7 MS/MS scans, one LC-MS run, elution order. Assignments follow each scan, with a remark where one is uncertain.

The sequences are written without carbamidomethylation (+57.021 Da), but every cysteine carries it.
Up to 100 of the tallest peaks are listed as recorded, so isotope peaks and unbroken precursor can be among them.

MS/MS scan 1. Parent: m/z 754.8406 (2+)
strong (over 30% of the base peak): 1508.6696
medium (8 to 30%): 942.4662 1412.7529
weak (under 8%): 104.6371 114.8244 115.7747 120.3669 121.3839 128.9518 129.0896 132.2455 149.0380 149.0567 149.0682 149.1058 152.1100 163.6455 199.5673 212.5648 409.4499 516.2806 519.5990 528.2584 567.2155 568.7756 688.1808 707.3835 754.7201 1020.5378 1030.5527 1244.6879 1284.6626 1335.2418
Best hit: unknown

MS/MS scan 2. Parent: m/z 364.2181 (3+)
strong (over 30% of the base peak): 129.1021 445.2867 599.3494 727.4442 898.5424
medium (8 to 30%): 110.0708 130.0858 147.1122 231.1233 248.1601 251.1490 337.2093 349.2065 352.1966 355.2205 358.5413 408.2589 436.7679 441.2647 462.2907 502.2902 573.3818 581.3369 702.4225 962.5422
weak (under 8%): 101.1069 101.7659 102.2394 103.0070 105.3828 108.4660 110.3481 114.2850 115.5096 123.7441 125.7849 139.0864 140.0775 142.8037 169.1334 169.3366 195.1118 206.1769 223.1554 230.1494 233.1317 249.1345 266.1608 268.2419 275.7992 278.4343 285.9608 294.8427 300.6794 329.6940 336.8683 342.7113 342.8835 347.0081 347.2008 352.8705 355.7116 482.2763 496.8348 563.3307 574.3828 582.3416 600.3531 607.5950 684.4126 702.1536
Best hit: KM[+15.9949]LEKARAK
P(correct): 99%
Molecular formula: C46H87N15O13S
Annotation: 101.1069 a1+; 129.1021 y1-H2O+; 130.0858 y1-NH3+; 147.1122 y1+; 195.1118 b3++; 342.7113 y6-H2O++; 342.8835 precursor-CH4SO+++; 358.5413 precursor-NH3+++; 408.2589 y7++; 445.2867 y4+; 573.3818 y5+; 574.3828 y5+ isotope; 684.4126 y6-H2O+; 702.4225 y6+; 898.5424 y8-CH4SO+; 962.5422 y8+

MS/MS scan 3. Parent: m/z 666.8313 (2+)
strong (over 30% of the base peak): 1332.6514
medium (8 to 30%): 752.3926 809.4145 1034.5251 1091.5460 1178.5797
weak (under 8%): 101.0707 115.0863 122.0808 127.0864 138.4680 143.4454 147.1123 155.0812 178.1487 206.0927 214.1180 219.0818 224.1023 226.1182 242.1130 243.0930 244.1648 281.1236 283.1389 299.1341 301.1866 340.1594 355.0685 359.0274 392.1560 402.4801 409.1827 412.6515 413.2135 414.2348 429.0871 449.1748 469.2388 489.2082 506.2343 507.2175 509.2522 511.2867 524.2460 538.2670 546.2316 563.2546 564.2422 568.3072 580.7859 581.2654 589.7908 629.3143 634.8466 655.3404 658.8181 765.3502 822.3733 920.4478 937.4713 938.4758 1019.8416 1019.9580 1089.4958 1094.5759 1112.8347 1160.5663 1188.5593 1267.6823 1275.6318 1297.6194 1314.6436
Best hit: no confident match

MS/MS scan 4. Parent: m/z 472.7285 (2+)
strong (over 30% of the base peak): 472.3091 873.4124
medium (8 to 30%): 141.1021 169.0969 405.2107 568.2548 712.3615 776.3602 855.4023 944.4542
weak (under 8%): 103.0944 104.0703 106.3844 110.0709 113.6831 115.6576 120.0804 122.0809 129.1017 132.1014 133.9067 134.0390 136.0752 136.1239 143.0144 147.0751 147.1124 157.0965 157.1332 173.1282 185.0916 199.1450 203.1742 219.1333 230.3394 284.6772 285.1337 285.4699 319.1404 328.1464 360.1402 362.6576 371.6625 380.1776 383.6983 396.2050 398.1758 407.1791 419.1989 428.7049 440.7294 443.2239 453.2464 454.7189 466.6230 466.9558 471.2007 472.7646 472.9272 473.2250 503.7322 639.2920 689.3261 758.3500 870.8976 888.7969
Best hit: APSM[+15.9949]VHSSL
P(correct): 98%
Molecular formula: C39H65N11O14S
Annotation: 110.0709 imm(H); 132.1014 y1+; 141.1021 a2+; 157.0965 internal-PS-CO; 169.0969 b2+; 185.0916 internal-PS; 219.1333 y2+; 398.1758 b8-H2O++; 407.1791 b8++; 440.7294 precursor-CH4SO++; 443.2239 y4+; 471.2007 internal-SM[+15.9949]VH; 568.2548 internal-PSM[+15.9949]VH; 639.2920 b6+; 689.3261 y6+; 712.3615 y7-CH4SO+; 758.3500 y7-H2O+; 776.3602 y7+; 855.4023 y8-H2O+; 873.4124 y8+; 944.4542 precursor+

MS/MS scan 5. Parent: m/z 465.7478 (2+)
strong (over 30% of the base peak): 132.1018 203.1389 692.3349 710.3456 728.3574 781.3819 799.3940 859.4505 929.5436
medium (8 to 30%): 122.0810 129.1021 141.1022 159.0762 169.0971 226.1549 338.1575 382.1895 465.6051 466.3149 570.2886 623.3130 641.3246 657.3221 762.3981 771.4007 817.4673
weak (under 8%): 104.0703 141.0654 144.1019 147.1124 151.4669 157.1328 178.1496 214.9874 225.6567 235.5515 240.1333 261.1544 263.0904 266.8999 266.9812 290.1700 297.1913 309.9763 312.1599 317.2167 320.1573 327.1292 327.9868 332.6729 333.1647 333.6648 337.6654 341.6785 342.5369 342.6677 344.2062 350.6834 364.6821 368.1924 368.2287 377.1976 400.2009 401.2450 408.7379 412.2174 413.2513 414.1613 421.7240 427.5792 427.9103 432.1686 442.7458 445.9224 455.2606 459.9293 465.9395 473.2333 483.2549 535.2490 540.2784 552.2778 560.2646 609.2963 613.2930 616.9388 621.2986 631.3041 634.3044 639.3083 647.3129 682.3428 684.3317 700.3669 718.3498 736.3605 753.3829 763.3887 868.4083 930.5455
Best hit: none found

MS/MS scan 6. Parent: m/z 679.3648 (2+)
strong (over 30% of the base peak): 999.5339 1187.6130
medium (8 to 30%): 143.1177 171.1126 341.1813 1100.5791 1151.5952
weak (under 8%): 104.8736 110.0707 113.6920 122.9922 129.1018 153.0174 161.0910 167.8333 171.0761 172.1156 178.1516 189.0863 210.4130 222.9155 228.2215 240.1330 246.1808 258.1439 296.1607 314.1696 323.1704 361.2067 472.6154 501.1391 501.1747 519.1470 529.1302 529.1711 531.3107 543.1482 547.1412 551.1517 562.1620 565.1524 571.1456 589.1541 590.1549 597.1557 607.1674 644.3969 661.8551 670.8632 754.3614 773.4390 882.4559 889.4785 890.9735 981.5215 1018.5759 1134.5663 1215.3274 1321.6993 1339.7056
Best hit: GISTPEELGLDKV
P(correct): 99%
Molecular formula: C59H100N14O22
Annotation: 143.1177 a2+; 161.0910 internal-ST-CO; 171.0761 internal-ST-H2O; 171.1126 b2+; 172.1156 b2+ isotope; 189.0863 internal-ST; 240.1330 b3-H2O+; 246.1808 y2+; 258.1439 b3+; 341.1813 b4-H2O+; 361.2067 y3+; 531.3107 y5+; 644.3969 y6+; 773.4390 y7+; 981.5215 y9-H2O+; 999.5339 y9+; 1100.5791 y10+; 1187.6130 y11+

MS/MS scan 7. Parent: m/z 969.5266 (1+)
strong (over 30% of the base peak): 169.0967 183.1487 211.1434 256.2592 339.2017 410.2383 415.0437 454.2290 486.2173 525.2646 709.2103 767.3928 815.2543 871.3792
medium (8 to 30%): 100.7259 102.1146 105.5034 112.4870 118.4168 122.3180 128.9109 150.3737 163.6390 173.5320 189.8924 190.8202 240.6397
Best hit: PLQDAELAL
P(correct): 55%
Competing matches: APIQDLEAL [30%]
Annotation under the best match: 183.1487 a2+; 211.1434 b2+; 339.2017 b3+; 454.2290 b4+; 525.2646 b5+; 767.3928 b7+

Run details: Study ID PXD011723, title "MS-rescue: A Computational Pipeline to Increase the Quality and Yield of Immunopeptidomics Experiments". The sample was sourced from Homo sapiens. Recorded for this sample: strain: Jurkat; material: cells; health: T-cell acute lymphoblastic leukemia; treatment: lysis with sodium deoxycholate; dose: 0.25% (w/v); extract: HLA class I immunoprecipitation (W6/32); fraction: pooled even fractions. Digestion: none; peptides measured without protease treatment. MS/MS acquired on Orbitrap Fusion Lumos.